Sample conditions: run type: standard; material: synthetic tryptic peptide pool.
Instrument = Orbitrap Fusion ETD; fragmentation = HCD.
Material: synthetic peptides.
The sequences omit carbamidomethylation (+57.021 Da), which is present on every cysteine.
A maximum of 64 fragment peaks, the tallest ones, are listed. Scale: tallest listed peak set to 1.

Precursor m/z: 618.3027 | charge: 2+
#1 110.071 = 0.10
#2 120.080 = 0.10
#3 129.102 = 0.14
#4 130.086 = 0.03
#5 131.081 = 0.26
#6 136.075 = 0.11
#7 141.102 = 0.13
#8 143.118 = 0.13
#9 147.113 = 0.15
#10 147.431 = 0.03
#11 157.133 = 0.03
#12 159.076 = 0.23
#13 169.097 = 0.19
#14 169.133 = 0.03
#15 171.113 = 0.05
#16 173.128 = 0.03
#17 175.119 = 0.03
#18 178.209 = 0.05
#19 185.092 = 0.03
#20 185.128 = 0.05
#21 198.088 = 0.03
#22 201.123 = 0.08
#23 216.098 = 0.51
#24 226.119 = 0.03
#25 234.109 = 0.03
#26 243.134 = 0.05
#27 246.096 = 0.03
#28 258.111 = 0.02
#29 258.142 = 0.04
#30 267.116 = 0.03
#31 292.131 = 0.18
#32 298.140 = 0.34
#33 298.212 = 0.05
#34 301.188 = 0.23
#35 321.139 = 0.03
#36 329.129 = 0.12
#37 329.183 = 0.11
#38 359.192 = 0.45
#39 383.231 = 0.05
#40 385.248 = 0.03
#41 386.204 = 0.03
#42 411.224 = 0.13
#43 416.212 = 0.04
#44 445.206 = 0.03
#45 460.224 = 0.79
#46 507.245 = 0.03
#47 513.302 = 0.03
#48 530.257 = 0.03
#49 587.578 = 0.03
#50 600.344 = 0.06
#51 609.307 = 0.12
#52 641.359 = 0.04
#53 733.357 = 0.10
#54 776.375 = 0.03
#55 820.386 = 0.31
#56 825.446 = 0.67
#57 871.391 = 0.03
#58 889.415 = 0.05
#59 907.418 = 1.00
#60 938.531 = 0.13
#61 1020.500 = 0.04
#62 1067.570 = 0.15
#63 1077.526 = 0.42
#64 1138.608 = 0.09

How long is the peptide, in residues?
Residue count: 12.

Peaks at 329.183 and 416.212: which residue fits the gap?
Observed 87.029, residue mass 87.032, matched to serine (S).

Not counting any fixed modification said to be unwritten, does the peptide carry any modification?
No, none to report.

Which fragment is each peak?
147.113 → y1 +K
359.192 → y3 +PD
733.357 → y6 +CIT
820.386 → y7 +S
907.418 → y8 +S
1020.500 → y9 +L
1077.526 → y10 +G
159.076 → b2 +SA
216.098 → b3 +G
329.183 → b4 +L
416.212 → b5 +S
129.102 → y1-H2O
130.086 → y1-NH3
889.415 → y8-H2O
445.206 → y8-H2O++
530.257 → y10-H2O++
198.088 → b3-H2O
131.081 → a2
301.188 → a4
143.118 → int(GL-CO)
171.113 → int(GL)
173.128 → int(LS-CO)
201.123 → int(LS)
258.142 → int(GLS)

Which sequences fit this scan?
SAGLSSCITPDK - 0.99

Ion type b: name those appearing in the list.
b2, b3, b4 and b5.

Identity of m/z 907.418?
Ion: y8. m/z: 907.418. Corresponds to the last 8 residues (SSCITPDK), charge 1+.

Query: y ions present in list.
y1, y3, y6, y7, y8, y9 and y10.

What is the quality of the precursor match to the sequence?
The computed m/z is 618.3005; the error is therefore +3.6 ppm.